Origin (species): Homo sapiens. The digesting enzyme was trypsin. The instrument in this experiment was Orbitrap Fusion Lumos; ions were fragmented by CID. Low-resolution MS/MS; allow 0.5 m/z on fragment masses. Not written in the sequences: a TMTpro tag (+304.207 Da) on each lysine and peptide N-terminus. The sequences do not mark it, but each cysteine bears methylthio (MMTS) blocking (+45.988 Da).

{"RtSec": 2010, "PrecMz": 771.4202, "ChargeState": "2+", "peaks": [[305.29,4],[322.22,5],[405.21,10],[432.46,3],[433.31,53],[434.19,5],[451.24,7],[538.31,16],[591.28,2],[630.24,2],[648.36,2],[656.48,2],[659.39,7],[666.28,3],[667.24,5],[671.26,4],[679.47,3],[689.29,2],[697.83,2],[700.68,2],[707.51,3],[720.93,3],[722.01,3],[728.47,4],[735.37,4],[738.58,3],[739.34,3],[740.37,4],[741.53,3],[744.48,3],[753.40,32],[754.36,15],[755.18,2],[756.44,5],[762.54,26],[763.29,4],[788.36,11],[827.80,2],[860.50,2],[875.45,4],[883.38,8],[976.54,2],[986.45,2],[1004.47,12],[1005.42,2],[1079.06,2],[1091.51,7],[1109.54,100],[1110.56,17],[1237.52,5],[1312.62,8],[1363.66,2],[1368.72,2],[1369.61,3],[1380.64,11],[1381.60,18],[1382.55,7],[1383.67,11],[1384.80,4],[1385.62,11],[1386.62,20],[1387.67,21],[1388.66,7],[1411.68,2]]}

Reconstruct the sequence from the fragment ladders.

Precursor m/z = 771.4202, charge = 2+, neutral mass = 1540.826 Da.

y ions, from the C-terminus, starting at water plus a proton (19.018):
y1 451.24: +432.22 = K(+304.21)
y2 538.31: +87.07 = S
y3 667.24: +128.93 = E
y4 754.36: +87.12 = S
y5 883.38: +129.02 = E
y7 1109.54: +226.16 = a mass that would fit E + P, or L/I + L/I
MH+ exceeds the last y ion by 432.29, corresponding to Q with the terminal +304.21

b series read N-terminus first; origin at a proton (1.007):
b ion 659.39: +658.38 = a gap (residues unknown)
b ion 788.36: +128.97 = E
b ion 875.45: +87.09 = S
b ion 1004.47: +129.02 = E
Whole peptide (MH+, less water) minus the last b ion: 519.35 = a mass that would fit K(+304.21) + S

Sequence with mass gaps: Q[gap 226.16]ESESK.

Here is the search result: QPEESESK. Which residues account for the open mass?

PE accounts for the 226.16 gap (calc. 226.095).
Peptide mass: 1540.823 Da (calculated).

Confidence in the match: almost certain, 99%
Ions assigned:
ion	m/z
y(1)	451.24
y(2)	538.31
y(3)	667.24
y(4)	754.36
y(5)	883.38
y(7)	1109.54
b(3)	659.39
b(4)	788.36
b(5)	875.45
b(6)	1004.47
b(6)-H2O	986.45
a(1)	405.21
a(6)	976.54
b(1) or y(1)-H2O	433.31
p-H2O^2+	762.54
y(4) M+1	755.18
b(6) M+1	1005.42
y(7) M+1	1110.56